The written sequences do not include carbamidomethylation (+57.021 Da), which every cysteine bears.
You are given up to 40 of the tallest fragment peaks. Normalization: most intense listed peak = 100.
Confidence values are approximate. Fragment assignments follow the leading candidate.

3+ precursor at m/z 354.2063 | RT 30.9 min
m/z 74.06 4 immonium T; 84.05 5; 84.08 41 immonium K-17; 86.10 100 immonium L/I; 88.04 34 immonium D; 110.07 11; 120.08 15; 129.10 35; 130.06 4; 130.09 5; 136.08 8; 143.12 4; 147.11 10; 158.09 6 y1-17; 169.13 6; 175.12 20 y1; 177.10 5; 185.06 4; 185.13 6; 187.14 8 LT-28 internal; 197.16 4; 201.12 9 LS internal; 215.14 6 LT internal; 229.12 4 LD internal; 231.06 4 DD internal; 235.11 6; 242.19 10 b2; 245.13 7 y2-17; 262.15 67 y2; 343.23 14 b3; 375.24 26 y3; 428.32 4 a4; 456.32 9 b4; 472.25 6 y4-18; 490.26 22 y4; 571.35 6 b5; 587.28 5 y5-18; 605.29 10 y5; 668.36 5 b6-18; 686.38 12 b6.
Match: KLTLDDLSR [confident]
Modified residues: none | Chemical formula: C45H81N13O16 | Mass error: +4.4 ppm | Explained intensity: 78% | Bond coverage: 7 of 8 | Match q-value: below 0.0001 | Residues the ladder does not order: K1-L2

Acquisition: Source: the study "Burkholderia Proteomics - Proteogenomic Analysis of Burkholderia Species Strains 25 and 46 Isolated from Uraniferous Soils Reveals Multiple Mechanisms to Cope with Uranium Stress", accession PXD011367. The sample originates from Burkholderia sp. H5.7(2011). Conditions of this sample: strain: SRS-46; genome: SAMN08567954; material: cells; treatment: uranyl nitrate; dose: 1000 µM uranium; time: 1 day; medium: 4 M medium with 0.04% yeast extract. Digest: trypsin. MS/MS acquired on Q Exactive.